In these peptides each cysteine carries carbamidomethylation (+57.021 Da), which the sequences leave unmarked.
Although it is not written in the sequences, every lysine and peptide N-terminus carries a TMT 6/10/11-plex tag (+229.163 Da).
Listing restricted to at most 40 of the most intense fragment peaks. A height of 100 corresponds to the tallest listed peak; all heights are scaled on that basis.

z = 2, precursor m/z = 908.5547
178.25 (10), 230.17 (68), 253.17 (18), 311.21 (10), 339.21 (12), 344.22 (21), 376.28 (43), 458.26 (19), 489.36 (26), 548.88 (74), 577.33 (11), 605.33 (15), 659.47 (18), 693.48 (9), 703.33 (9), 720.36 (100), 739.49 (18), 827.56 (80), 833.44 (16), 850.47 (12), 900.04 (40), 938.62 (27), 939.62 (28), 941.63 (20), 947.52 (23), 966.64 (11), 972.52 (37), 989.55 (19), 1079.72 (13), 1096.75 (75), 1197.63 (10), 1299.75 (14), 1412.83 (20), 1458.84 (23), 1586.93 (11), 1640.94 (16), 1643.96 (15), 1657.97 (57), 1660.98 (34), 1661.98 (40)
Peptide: NNFDLRPAGIIK (prob. 0.99)
Molecular formula: C77[13C]8H140N20[15N]2O21; Theoretical neutral mass: 1815.0772 Da; Matched intensity: 64%; Cleavages seen: 9 of 11; Source protein: S-adenosylmethionine synthase (metK, B8FSB9); Taxon: Desulfitobacterium hafniense; Neutral mass: 1815.095 Da
Matched peaks: 230.17 whole tag; 339.21 int(PAGI); 344.22 b(1); 376.28 y(1); 458.26 b(2); 489.36 y(2); 548.88 y(8)^2+; 577.33 a(3); 605.33 b(3); 659.47 y(4); 703.33 b(4)-NH3; 720.36 b(4); 827.56 y(6); 833.44 b(5); 900.04 parent-NH3^2+; 966.64 y(7)-NH3; 972.52 b(6)-NH3; 989.55 b(6); 1079.72 y(8)-NH3; 1096.75 y(8); 1197.63 b(9)-NH3

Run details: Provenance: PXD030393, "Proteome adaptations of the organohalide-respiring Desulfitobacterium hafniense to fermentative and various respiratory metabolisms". Sampled organism(s): Desulfitobacterium hafniense DCB-2. Experimental condition: strain: DCB-2; material: cells; extract: OFF-Gel peptide fraction; fraction: 12. The enzyme used for digestion was trypsin. Spectra from Orbitrap Fusion Lumos, fragmentation method HCD.